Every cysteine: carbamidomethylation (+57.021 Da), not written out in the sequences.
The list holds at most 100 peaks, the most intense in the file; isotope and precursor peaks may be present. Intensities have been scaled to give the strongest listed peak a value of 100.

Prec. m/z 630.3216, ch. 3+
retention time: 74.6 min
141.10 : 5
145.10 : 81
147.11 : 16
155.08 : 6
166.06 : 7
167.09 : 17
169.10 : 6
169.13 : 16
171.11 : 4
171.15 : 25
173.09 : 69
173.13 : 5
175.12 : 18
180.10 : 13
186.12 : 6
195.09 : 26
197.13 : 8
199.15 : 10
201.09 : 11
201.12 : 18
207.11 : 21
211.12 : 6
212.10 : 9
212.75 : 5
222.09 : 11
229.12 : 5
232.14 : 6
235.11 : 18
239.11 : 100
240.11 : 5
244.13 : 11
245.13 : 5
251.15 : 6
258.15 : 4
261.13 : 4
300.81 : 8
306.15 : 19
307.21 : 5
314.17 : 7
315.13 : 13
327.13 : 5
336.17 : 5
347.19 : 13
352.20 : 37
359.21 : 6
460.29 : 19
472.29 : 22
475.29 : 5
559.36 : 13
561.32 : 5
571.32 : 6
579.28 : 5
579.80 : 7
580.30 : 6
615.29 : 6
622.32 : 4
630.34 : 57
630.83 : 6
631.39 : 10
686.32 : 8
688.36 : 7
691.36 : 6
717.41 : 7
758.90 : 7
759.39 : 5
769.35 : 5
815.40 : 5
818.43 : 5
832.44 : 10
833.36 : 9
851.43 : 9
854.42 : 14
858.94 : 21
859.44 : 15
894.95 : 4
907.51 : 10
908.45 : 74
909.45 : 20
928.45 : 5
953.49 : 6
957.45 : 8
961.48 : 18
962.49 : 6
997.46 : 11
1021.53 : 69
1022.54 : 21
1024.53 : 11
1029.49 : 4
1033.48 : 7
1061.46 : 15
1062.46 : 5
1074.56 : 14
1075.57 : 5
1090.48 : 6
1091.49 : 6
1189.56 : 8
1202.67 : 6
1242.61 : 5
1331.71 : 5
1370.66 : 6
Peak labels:
145.10	a2
147.11	y1
155.08	b2-H2O
173.09	b2
244.13	b3
258.15	y2-H2O
315.13	internal AEN
347.19	y3
359.21	y6++
475.29	y4
717.41	y6
758.90	y13++
815.40	b8
832.44	y7
858.94	y15++
859.44	y15++ M+1
961.48	y8
962.49	y8 M+1
1074.56	y9
1075.57	y9 M+1
1202.67	y10
1331.71	y11
Best hit: TAAENAEKIEDELKAEK, probability 0.99
Calculated mass: 1887.9426 Da
Matched intensity: 25%
Bonds covered: 12 of 16
Neutral mass: 1887.943 Da

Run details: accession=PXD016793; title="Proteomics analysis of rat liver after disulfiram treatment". The material is from Rattus norvegicus. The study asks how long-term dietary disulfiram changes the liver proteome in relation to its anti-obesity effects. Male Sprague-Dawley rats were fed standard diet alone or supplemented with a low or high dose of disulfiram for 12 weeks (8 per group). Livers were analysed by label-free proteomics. Conditions of this sample: strain: Sprague-Dawley; material: liver; treatment: none (standard diet alone); dose: 0 mg/kg body weight; medium: standard diet; time: 12 weeks. The protein sample was treated with trypsin for digestion. These are HCD spectra acquired on Q Exactive.